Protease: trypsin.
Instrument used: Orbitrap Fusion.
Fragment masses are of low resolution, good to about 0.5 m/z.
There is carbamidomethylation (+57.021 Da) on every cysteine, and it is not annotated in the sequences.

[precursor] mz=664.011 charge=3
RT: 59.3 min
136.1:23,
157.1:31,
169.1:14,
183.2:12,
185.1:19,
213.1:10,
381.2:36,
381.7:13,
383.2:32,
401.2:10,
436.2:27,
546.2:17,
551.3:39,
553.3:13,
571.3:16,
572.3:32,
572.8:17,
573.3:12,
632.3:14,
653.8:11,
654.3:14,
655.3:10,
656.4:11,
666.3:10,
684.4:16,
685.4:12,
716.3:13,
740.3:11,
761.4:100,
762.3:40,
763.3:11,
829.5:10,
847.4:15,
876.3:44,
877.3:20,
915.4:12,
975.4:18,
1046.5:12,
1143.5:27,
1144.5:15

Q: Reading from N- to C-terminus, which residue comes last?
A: Arginine, written R.

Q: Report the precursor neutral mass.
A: Neutral mass = 3 × (m/z − 1.00728) = 1989.011 Da.

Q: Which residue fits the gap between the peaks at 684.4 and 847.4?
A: The gap amounts to 163.0; the matching residue is tyrosine (Y) at residue mass 163.1.

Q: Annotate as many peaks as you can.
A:
y4	436.2
y5 +D	551.3
y7 +PL	761.4
y7++	381.2
y8 +D	876.3
y9 +V	975.4
y10 +A	1046.5
y11 +P	1143.5
y11++	572.3
y12++ +Y	654.3
b2 +AI	185.1
b4 +SE	401.2
b6 +LG	571.3
b7 +I	684.4
b8 +Y	847.4
b4-H2O	383.2
b6-H2O	553.3
b7-H2O	666.3
b8-H2O	829.5
a7	656.4
a2 or y1-H2O	157.1
imm. Y	136.1
y7 isotope	762.3
y8 isotope	877.3
y11 isotope	1144.5

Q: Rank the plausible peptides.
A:
#1 AISELGIYPAVDPLDSSSR (99%)

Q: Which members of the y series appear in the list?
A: y4, y5, y7, y8, y9, y10, y11 and y12.

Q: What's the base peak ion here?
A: The identity of the m/z 761.4 peak is y7: the last 7 residues (PLDSSSR), charge 1+.

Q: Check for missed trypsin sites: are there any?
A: Missed cleavages: none.